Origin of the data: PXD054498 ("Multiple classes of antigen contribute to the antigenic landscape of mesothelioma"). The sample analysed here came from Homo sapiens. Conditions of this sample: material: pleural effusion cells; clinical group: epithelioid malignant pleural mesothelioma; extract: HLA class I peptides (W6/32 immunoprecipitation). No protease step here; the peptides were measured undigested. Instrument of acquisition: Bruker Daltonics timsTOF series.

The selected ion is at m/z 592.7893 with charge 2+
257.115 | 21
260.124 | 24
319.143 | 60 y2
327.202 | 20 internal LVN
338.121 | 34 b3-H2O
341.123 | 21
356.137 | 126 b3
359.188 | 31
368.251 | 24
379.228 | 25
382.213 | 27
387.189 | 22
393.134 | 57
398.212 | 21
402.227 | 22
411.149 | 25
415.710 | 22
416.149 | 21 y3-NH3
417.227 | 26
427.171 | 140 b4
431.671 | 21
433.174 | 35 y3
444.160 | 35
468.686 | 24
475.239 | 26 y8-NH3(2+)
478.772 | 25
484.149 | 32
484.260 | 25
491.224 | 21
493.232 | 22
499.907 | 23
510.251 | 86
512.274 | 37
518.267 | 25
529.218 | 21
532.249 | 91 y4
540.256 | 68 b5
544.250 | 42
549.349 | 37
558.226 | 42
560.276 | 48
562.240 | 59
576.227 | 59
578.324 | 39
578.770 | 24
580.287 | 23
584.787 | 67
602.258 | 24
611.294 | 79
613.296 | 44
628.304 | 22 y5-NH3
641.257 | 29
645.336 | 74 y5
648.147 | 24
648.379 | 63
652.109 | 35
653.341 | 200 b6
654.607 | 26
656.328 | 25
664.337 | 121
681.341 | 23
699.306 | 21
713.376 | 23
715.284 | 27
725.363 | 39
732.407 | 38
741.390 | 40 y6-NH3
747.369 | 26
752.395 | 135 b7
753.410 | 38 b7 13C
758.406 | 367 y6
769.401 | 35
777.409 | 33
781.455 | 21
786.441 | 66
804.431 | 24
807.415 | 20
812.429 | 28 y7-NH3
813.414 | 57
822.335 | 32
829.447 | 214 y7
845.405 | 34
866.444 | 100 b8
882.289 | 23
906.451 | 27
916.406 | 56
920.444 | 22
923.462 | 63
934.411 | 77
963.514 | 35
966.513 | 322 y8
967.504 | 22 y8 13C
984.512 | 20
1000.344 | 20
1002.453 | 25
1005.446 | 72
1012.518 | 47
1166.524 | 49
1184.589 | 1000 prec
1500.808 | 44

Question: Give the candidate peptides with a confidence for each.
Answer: SMHALLVNHY (confidence 99%)

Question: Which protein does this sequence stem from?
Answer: All-trans-retinol 13,14-reductase (RETSAT, Q6NUM9), residues 276 to 285.

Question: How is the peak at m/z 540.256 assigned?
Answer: At m/z 540.256 the ion is b5, which denotes the first 5 residues (SMHAL), charge 1+.

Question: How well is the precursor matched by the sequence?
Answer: Theoretical m/z = 592.7977, thus error = -14.1 ppm.

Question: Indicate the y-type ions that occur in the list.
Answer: y2, y3, y4, y5, y6, y7 and y8.